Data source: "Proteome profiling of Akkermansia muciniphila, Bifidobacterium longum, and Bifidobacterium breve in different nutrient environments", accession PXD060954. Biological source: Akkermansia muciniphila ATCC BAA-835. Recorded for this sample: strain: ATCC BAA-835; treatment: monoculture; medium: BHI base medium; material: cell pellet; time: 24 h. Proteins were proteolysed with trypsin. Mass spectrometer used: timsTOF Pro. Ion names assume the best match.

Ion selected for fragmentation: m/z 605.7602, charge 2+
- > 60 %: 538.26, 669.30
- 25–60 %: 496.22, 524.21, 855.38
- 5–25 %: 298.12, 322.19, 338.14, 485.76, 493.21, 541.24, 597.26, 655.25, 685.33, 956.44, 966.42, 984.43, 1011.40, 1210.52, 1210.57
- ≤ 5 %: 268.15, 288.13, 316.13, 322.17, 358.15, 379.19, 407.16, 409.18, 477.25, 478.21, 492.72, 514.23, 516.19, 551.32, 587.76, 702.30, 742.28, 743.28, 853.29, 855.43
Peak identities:
m/z 322.19: y2
m/z 538.26: y4
m/z 669.30: y5
m/z 855.38: y6
m/z 984.43: y7
m/z 492.72: y7++
m/z 541.24: y8++
m/z 966.42: y7-H2O
m/z 338.14: b3-H2O
m/z 524.21: b4-H2O
m/z 655.25: b5-H2O
m/z 742.28: b6-H2O
m/z 1210.52: p
m/z 288.13: internal EW-CO
m/z 298.12: internal EW-H2O
m/z 316.13: internal EW
Sequence: EPEWMSEFR
Conf.: 99%
Modifications: none | Molecular formula: C54H75N13O17S | Calculated monoisotopic mass: 1209.5125 Da | Matched intensity: 71% | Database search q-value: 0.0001 | From protein: YfhO family protein (Amuc_0490, B2UNV8) | Location: 525-533 | Taxon: Akkermansia muciniphila | Neutral mass: 1209.506 Da | Stretches of unproven order: S6-E7, F8-R9